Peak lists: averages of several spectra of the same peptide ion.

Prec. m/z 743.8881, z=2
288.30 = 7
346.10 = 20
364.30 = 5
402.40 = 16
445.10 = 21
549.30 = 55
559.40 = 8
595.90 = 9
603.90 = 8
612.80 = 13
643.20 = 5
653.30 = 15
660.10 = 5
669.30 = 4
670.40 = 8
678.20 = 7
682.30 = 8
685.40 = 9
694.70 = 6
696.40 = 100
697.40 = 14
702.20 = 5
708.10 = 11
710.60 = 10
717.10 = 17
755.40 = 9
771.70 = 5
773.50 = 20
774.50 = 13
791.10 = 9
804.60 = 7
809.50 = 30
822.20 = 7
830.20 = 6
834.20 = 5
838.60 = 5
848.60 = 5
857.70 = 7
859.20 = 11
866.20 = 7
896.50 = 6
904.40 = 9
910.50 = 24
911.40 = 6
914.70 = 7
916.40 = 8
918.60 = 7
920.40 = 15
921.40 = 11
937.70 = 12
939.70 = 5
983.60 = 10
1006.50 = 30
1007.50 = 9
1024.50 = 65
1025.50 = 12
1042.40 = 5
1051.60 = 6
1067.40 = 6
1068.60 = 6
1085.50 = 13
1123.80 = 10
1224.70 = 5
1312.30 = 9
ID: DFTVNTLFFNIR
P(correct): 99%
Modified residues: none
Elemental formula: C70H103N17O19
Share of listed intensity explained: 57%
From protein: tRNA nucleotidyltransferase cca2 (cca2, Q9Y7U9)
Position in protein: 148-159
Identified fragments: 288.30 = y2, 346.10 = b3-H2O, 364.30 = b3, 402.40 = y3, 445.10 = b4-H2O, 549.30 = y4, 559.40 = b5-H2O, 612.80 = y10^2+, 696.40 = y5, 697.40 = y5 13C, 809.50 = y6, 910.50 = y7, 911.40 = y7 13C, 920.40 = b8-H2O, 1006.50 = y8-H2O, 1024.50 = y8, 1025.50 = y8 13C, 1085.50 = b9, 1123.80 = y9, 1224.70 = y10

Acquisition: Organism(s): Schizosaccharomyces pombe. Dissociation method: CID. Fragments were measured at unit resolution, so match them within 0.5 m/z.